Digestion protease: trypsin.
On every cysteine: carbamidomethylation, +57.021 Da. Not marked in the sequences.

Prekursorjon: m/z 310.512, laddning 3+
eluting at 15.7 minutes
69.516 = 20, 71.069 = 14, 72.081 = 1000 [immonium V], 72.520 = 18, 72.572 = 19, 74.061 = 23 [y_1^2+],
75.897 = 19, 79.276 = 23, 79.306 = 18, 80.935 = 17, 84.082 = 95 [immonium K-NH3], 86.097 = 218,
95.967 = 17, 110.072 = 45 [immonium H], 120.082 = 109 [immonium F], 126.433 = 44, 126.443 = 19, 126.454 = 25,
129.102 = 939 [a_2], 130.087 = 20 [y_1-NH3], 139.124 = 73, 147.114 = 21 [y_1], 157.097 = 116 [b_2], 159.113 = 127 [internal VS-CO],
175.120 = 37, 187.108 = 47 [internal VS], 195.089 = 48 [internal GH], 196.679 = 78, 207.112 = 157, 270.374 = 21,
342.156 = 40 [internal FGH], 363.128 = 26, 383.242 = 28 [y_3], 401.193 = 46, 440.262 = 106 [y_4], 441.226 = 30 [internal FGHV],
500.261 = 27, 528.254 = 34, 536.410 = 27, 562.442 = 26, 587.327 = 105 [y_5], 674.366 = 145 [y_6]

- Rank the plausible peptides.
  GVVSFGHVK
Posterior probability: 0.99

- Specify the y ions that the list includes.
  y1, y3, y4, y5 and y6.